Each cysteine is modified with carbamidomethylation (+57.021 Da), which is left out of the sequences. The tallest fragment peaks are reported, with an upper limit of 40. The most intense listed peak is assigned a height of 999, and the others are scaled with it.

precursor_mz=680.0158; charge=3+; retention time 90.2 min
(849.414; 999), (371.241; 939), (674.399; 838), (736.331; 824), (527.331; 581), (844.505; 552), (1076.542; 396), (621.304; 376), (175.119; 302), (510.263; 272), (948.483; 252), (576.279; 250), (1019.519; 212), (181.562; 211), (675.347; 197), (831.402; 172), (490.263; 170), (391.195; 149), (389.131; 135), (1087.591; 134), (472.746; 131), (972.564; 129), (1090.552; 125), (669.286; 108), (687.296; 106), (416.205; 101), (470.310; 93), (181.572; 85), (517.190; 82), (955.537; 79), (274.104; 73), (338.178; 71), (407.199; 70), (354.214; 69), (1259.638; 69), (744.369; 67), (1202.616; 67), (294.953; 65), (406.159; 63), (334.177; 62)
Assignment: K[+42.0106]YNQVSSLGAVLDMVTDR, probability 0.95
Modifications: acetylation on K1
Error: +2.7 ppm
Backbone bonds with an ion: 12 of 17
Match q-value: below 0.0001
Species: Saccharomyces cerevisiae
Measured neutral mass: 2037.026 Da
Residues the ladder does not order: K1-Y2, N3-Q4, V11-L12, T16-D17
Annotated peaks:
(849.414; 999) = b7+, (371.241; 939) = unassigned, (674.399; 838) = unassigned, (736.331; 824) = y6+, (527.331; 581) = unassigned, (844.505; 552) = unassigned, (1076.542; 396) = y10+, (621.304; 376) = y5+, (175.119; 302) = y1+, (510.263; 272) = b9++, (948.483; 252) = y8+, (576.279; 250) = b4+, (1019.519; 212) = b9+, (181.562; 211) = unassigned, (675.347; 197) = b5+, (831.402; 172) = b7-H2O+, (490.263; 170) = y4+, (391.195; 149) = y3+, (389.131; 135) = unassigned, (1087.591; 134) = unassigned, (472.746; 131) = b8-H2O++, (972.564; 129) = unassigned, (1090.552; 125) = b10+, (669.286; 108) = unassigned, (687.296; 106) = unassigned, (416.205; 101) = b7-H2O++, (470.310; 93) = unassigned, (181.572; 85) = unassigned, (517.190; 82) = unassigned, (955.537; 79) = unassigned, (274.104; 73) = unassigned, (338.178; 71) = b5++, (407.199; 70) = unassigned, (354.214; 69) = unassigned, (1259.638; 69) = y12-NH3+, (744.369; 67) = b6-H2O+, (1202.616; 67) = unassigned, (294.953; 65) = unassigned, (406.159; 63) = unassigned, (334.177; 62) = b2+

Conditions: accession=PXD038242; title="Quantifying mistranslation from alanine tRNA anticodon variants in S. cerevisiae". The material is from Saccharomyces cerevisiae. Recorded for this sample: material: cells; medium: medium lacking leucine and uracil. Proteolytic enzyme: trypsin. The peptide ions were fragmented by HCD; the mass spectrometer was Orbitrap Eclipse.